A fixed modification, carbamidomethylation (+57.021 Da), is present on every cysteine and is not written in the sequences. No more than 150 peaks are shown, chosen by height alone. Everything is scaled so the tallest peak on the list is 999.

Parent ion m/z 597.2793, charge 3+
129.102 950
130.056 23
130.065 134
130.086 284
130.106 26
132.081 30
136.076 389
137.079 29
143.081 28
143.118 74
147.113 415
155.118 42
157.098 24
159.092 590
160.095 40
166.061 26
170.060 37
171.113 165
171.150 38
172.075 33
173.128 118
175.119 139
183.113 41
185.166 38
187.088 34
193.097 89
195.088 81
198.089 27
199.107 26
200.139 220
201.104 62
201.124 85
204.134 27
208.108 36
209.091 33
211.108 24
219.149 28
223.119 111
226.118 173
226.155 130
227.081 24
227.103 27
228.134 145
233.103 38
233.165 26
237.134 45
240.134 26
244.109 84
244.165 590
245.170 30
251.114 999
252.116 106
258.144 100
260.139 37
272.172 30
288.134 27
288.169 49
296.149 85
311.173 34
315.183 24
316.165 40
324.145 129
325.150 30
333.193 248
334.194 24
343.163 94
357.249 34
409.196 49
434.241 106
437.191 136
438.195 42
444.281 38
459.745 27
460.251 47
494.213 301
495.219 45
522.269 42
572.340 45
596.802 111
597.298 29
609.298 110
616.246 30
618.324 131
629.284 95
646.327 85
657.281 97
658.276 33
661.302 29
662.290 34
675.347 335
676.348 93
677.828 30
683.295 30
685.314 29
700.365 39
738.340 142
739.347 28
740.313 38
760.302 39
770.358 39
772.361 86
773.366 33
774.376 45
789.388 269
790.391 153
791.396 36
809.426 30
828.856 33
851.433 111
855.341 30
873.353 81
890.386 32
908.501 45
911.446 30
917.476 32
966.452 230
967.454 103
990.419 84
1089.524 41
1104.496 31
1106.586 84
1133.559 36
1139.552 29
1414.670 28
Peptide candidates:
#1 [Acetyl]-AHWGYTDKNGPSTWK	0.99
Chemical formula: C82H112N22O24 | From protein: Carbonic anhydrase (DPMN_170993, A0A9D4DYE4) | Protein positions: 2-16 | Organism: Dreissena polymorpha
Annotated peaks:
* 129.102 = y1-H2O
* 130.086 = y1-NH3
* 136.076 = immonium Y
* 137.079 = immonium Y M+1
* 147.113 = y1
* 159.092 = immonium W
* 160.095 = immonium W M+1
* 223.119 = a2
* 233.103 = b2-H2O
* 244.109 = WG internal
* 251.114 = b2
* 252.116 = b2 M+1
* 260.139 = TW-CO internal
* 288.134 = TW internal
* 296.149 = HW-CO internal
* 315.183 = y2-H2O
* 316.165 = y2-NH3
* 324.145 = HW internal
* 325.150 = HW internal M+1
* 333.193 = y2
* 334.194 = y2 M+1
* 343.163 = GPST internal
* 409.196 = a3
* 434.241 = y3
* 437.191 = b3
* 438.195 = b3 M+1
* 494.213 = b4
* 495.219 = b4 M+1
* 618.324 = y5
* 629.284 = a5
* 657.281 = b5
* 675.347 = y6
* 676.348 = y6 M+1
* 740.313 = b6-H2O
* 770.358 = y13++
* 772.361 = y7-NH3
* 773.366 = y7-NH3 M+1
* 789.388 = y7
* 790.391 = y7 M+1
* 791.396 = y7 M+2
* 855.341 = b7-H2O
* 873.353 = b7
* 917.476 = y8
* 1133.559 = y10

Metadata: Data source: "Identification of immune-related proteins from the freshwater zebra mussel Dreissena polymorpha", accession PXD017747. The sample analysed here came from Dreissena polymorpha. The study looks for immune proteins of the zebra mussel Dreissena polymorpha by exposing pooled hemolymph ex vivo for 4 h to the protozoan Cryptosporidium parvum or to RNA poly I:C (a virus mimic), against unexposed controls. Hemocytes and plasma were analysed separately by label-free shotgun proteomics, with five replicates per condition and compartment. Proteins were proteolysed with trypsin. Measurements were performed with Q Exactive HF as the instrument.